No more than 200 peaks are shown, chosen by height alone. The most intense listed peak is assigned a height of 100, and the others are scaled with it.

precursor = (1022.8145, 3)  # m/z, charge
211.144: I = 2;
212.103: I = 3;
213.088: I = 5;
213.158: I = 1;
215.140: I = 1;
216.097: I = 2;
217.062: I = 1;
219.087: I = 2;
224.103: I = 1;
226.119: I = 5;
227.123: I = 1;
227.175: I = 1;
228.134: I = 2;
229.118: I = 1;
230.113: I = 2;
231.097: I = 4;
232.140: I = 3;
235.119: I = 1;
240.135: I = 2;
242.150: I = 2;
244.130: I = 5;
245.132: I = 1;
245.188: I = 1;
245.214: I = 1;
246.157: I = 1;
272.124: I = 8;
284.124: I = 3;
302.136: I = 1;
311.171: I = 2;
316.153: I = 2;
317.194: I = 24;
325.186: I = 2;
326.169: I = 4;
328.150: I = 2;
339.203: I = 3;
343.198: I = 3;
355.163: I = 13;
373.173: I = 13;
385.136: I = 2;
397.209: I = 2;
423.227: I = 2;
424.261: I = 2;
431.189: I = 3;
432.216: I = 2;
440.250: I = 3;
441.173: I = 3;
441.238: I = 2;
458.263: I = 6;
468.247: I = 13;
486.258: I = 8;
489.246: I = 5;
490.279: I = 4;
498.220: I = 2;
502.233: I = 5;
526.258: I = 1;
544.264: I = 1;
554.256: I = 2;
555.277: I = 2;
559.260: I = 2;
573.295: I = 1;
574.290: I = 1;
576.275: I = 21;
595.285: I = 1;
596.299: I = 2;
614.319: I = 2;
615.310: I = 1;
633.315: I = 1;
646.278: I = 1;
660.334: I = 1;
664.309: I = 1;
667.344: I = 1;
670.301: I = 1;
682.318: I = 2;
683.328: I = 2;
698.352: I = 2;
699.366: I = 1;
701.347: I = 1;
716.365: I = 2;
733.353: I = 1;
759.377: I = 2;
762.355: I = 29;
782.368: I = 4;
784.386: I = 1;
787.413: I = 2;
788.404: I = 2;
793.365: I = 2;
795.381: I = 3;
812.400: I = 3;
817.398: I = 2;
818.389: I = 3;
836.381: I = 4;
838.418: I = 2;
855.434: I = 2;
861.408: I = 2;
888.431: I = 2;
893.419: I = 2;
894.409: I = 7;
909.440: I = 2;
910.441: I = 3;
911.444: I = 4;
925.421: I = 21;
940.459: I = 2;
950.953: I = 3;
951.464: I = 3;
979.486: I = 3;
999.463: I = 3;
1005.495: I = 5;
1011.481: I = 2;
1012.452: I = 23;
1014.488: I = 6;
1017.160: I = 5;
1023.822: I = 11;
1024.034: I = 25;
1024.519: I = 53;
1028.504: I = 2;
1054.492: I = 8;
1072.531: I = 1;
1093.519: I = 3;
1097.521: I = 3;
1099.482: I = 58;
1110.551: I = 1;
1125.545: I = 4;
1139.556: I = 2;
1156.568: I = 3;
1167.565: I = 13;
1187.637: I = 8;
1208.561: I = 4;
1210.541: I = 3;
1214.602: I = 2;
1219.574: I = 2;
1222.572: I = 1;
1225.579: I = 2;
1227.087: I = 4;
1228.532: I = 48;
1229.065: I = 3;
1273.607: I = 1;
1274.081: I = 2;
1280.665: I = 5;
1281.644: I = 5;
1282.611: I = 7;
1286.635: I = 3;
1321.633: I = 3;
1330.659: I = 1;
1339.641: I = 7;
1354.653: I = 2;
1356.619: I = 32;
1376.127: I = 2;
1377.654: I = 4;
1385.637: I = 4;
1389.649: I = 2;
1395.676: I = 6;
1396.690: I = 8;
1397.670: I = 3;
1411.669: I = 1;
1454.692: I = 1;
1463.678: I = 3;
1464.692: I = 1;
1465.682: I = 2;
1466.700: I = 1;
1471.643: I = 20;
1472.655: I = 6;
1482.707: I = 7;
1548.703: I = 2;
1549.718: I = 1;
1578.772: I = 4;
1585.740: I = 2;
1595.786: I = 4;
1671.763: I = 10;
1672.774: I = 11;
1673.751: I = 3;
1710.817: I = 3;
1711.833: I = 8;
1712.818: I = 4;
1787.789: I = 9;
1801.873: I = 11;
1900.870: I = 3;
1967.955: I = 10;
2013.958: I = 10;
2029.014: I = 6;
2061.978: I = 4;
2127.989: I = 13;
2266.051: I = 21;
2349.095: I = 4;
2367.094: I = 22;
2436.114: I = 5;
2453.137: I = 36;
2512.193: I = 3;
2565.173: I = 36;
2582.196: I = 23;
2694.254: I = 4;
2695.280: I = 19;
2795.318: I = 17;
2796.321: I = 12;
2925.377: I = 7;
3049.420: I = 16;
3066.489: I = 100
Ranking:
  AAETLQSTHDLLDSLDKESSYWSGDAAR (almost certain)
PTMs: none
Calculated monoisotopic mass: 3065.4214 Da
Share of listed intensity explained: 47%
Bond coverage: 23 of 27
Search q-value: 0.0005
Source protein: Putative T7SS secretion signal domain-containing protein (SRIMR7_32845, A0ABY3Z9G0)
Taxon: Streptomyces rimosus
Precursor neutral mass: 3065.422 Da
Residues whose order the peaks leave open: A1-E3, T8-H9, A27-R28
Explained peaks: 213.088 (int(ET-H2O)), 215.140 (int(TL)), 216.097 (int(QS)), 227.175 (int(LL)), 229.118 (int(DL)), 231.097 (int(ET)), 242.150 (int(LQ)), 244.130 (a3), 245.132 (a3 iso1), 246.157 (y2), 272.124 (b3), 284.124 (int(AET-H2O)), 302.136 (int(AET)), 316.153 (int(LDS)), 317.194 (y3), 325.186 (int(TLQ-H2O)), 343.198 (int(TLQ)), 355.163 (b4-H2O), 373.173 (b4), 432.216 (y4), 441.173 (int(STHD)), 458.263 (a5), 468.247 (b5-H2O), 486.258 (b5), 489.246 (y5), 498.220 (y9-NH3 2+), 576.275 (y6), 596.299 (b6-H2O), 614.319 (b6), 670.301 (y12-NH3 2+), 683.328 (b7-H2O), 698.352 (b13 2+), 701.347 (b7), 733.353 (b14-NH3 2+), 762.355 (y7), 784.386 (b8-H2O), 836.381 (y15 2+), 911.444 (b17-NH3 2+), 925.421 (y8), 1012.452 (y9), 1054.492 (b10), 1099.482 (y10), 1167.565 (b11), 1228.532 (y11), 1280.665 (b12), 1356.619 (y12), 1377.654 (b13-H2O), 1389.649 (y25-NH3 2+), 1395.676 (b13), 1396.690 (b13 iso1), 1465.682 (b14-NH3), 1471.643 (y13), 1472.655 (y13 iso1), 1482.707 (b14), 1578.772 (b15-NH3), 1595.786 (b15), 1671.763 (y15), 1672.774 (y15 iso1), 1710.817 (b16), 1967.955 (b18), 2127.989 (y19), 2349.095 (y21-NH3), 2436.114 (y22-NH3), 2453.137 (y22), 2694.254 (y24), 2795.318 (y25), 2796.321 (y25 iso1)

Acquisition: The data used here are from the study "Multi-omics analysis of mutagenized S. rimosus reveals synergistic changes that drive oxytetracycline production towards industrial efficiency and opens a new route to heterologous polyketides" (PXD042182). In terms of species, the sample is from Streptomyces rimosus subsp. rimosus. Experimental condition: material: cells. Cleavage enzyme: trypsin. These spectra were measured on Q Exactive HF. Charge deconvolution was applied to those fragments whose charge was readable.